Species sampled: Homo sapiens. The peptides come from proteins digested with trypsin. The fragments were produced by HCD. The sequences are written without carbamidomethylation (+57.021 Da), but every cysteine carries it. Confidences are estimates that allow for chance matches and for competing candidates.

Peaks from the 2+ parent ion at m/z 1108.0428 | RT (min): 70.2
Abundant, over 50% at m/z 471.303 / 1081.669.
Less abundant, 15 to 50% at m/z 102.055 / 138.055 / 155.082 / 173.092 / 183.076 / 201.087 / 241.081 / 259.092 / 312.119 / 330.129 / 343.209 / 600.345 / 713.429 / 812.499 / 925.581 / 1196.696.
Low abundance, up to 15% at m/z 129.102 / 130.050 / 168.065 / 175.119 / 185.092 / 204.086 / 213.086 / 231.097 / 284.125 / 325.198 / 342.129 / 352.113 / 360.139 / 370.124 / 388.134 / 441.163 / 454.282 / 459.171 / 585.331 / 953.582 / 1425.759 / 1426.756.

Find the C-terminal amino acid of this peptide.
Lysine, written K.

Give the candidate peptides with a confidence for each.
{"EAEEETTNDN[+0.9840]GVLVLEPARK": "99%"}

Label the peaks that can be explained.
471.303 is y4, 600.345 is y5, 713.429 is y6, 812.499 is y7, 925.581 is y8, 1081.669 is y10, 1196.696 is y11, 1425.759 is y13, 201.087 is b2, 330.129 is b3, 459.171 is b4, 129.102 is y1-H2O, 183.076 is b2-H2O, 312.119 is b3-H2O, 441.163 is b4-H2O, 102.055 is a1, 173.092 is a2, 213.086 is internal-ET-H2O, 231.097 is internal-ET, 241.081 is internal-EE-H2O, 259.092 is internal-EE, 325.198 is internal-PAR, 342.129 is internal-EET-H2O, 360.139 is internal-EET, 370.124 is internal-EEE-H2O, 388.134 is internal-EEE, 1426.756 is y13 M+1